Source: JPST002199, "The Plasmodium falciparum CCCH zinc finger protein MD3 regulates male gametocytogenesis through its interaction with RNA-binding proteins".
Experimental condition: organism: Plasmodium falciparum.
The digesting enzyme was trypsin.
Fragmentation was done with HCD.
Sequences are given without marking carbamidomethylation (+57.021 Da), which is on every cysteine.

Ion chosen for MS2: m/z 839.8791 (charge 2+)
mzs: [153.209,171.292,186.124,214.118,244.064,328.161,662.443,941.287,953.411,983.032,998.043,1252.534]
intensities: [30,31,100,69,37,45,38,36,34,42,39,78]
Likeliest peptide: NVNVGQNSNAYDNNR
Chance of being right: 90%
Modified residues: none
Elemental formula: C66H103N25O27
Calculated mass: 1677.7455 Da
Precursor mass error: -1.1 ppm
Backbone bonds with an ion: 4 of 14
Observed mass: 1677.744 Da
Order taken from the database: N1-V2, G5-N7, S8-R15
Fragment assignments:
186.124 → a2
214.118 → b2
328.161 → b3
953.411 → y8
1252.534 → y11